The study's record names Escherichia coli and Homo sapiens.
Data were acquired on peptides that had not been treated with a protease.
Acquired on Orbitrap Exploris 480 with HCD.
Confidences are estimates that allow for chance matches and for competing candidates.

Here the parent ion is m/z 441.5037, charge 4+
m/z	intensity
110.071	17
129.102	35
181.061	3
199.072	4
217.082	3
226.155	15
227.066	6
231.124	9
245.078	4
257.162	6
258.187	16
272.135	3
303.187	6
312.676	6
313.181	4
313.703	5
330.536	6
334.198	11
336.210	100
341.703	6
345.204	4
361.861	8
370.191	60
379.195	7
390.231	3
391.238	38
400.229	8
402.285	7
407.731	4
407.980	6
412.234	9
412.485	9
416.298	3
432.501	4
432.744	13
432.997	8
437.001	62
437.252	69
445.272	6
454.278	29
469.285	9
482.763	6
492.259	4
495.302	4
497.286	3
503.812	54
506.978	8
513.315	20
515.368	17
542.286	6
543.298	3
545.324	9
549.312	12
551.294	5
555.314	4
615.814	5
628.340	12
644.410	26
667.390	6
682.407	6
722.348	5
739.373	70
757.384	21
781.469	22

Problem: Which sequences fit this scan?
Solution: EDIKRDPKHEIRKV (prob. 0.99)

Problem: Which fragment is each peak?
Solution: y_3+ at 402.29 | y_4+ at 515.37 | y_4++ at 258.19 | y_5+ at 644.41 | y_6+ at 781.47 | y_6++ at 391.24 | y_8++ at 503.81 | y_8+++ at 336.21 | y_11+++ at 469.29 | y_12+++ at 506.98 | y_13+++ at 545.32 | b_2+ at 245.08 | b_6+ at 757.38 | b_6++ at 379.20 | b_13+++ at 549.31 | y_5-H2O++ at 313.70 | y_8-NH3++ at 495.30 | b_2-H2O+ at 227.07 | b_5-H2O++ at 312.68 | b_6-H2O+ at 739.37 | b_6-H2O++ at 370.19 | b_8-H2O++ at 482.76 | b_9-H2O++ at 551.29 | b_10-H2O++ at 615.81 | a_2+ at 217.08 | precursor-H2O++++ at 437.00 | precursor-NH3++++ at 437.25 | internal-PK at 226.16 | internal-RD at 272.14 | internal-KRD at 400.23 | internal-PKHE at 492.26 | internal-KRDP at 497.29 | internal-DIKR at 513.32 | imm. H at 110.07

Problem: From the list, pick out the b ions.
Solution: b2, b6 and b13.

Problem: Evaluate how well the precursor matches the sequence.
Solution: Referenced to the computed m/z of 441.5035, the error is +0.4 ppm.

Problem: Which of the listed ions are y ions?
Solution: y3, y4, y5, y6, y8, y11, y12 and y13.

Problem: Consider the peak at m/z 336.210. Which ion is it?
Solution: The peak at m/z 336.210 is assigned to y_8+++, which represents the last 8 residues (PKHEIRKV), charge 3+.